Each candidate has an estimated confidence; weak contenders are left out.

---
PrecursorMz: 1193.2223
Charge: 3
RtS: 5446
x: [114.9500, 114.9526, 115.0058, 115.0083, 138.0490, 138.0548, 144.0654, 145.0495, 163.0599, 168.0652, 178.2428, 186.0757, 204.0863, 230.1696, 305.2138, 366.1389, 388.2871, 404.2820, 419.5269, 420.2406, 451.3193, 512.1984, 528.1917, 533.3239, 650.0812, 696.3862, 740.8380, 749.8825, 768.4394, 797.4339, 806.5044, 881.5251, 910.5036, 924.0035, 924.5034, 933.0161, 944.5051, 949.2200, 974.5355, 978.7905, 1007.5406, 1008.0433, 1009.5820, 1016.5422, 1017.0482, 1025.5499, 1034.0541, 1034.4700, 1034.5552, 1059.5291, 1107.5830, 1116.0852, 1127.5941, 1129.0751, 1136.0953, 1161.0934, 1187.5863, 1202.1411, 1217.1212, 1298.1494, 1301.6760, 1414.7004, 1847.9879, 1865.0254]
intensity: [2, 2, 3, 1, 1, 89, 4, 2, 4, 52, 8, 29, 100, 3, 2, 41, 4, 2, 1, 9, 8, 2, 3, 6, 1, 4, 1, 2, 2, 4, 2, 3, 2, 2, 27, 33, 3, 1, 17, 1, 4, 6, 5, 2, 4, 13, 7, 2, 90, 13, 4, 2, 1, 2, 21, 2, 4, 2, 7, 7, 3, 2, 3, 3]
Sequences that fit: {"[TMTpro]-DIYTFDGALNK[TMTpro] with an N-glycan of about 1712 Da, composition not settled, taking the precursor as the M+1 isotope peak": "90%"}
Measured neutral mass: 3576.645 Da
Ions assigned: 451.3193 = y1 +K[TMTpro], 806.5044 = y5, 420.2406 = b1 +[TMTpro]-D, 533.3239 = b2 +I, 696.3862 = b3 +Y, 797.4339 = b4 +T, 944.5051 = b5 +F, 1059.5291 = b6 +D, 1187.5863 = b8 +GA, 138.0548 = HexNAc fragment, 144.0654 = HexNAc fragment, 168.0652 = HexNAc-2H2O, 186.0757 = HexNAc-H2O, 204.0863 = HexNAc, 366.1389 = HexHexNAc, 512.1984 = HexHexNAcFuc, 528.1917 = Hex2HexNAc, 933.0161 = Y0^2+, 1034.5552 = Y1^2+, 1107.5830 = Y1+Fuc^2+, 1136.0953 = Y2^2+, 1217.1212 = Y3^2+, 1298.1494 = Y4^2+, 1865.0254 = Y0, 305.2138 = whole tag

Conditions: Material from Homo sapiens was analysed. Cell pellets lysed in NP-40 buffer with protease and phosphatase inhibitors; 50 µg protein trypsin-digested, TMTpro labelled, fractionated, and analysed on an Orbitrap Fusion Lumos with MS2 acquisition. Sample details: strain: GSC456; material: glioblastoma stem cells; health: glioblastoma; fraction: 04. Peptides were produced with trypsin as the protease. For these measurements the instrument was Orbitrap Fusion Lumos and fragmentation was done by HCD.